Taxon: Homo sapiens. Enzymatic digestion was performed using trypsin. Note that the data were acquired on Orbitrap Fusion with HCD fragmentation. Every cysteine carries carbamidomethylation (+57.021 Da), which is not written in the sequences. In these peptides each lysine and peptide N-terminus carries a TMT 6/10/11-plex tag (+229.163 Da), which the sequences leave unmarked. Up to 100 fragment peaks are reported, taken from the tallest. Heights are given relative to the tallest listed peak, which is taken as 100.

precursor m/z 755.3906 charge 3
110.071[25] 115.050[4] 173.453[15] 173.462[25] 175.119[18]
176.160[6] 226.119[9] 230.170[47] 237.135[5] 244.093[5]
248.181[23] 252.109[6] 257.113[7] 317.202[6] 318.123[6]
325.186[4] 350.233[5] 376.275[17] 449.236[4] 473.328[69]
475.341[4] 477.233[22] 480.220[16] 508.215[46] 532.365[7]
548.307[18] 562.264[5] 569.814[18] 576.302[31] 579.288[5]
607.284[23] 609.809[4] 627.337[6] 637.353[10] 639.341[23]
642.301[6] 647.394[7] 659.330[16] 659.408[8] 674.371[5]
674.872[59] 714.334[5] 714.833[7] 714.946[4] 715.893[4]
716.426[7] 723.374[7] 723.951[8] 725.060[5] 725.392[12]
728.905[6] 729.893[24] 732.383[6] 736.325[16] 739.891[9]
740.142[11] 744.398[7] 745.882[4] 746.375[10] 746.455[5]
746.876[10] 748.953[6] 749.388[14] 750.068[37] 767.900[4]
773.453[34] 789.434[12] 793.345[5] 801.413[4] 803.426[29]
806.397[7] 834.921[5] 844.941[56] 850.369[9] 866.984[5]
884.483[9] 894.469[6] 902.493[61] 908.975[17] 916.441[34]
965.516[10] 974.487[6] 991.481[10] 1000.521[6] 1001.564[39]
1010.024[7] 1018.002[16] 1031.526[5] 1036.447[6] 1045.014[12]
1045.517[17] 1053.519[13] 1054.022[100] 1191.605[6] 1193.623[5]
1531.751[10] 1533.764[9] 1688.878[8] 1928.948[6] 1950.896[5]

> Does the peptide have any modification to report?
Modifications to report: none.

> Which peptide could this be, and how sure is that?
SCVPGADKGQFPNLCR
Match probability: 90%

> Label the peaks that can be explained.
175.119 y1
659.330 y5
806.397 y6
991.481 y8
674.872 y9++
732.383 y10++
767.900 y11++
1688.878 y13
844.941 y13++
894.469 y14++
974.487 y15++
317.202 b1
477.233 b2
576.302 b3
801.413 b6
916.441 b7
637.353 b8++
729.893 b10++
803.426 b11++
908.975 b13++
965.516 b14++
318.123 y2-NH3
642.301 y5-NH3
723.374 y10-H2O++
449.236 a2
548.307 a3
749.388 parent-H2O+++
226.119 PGA internal
244.093 GAD internal
325.186 PNL internal
230.170 cleaved tag

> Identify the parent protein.
Lactotransferrin (LTF, P02788), residues 175 to 190.

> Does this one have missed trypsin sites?
The missed-cleavage count is 1, with no cut after K8.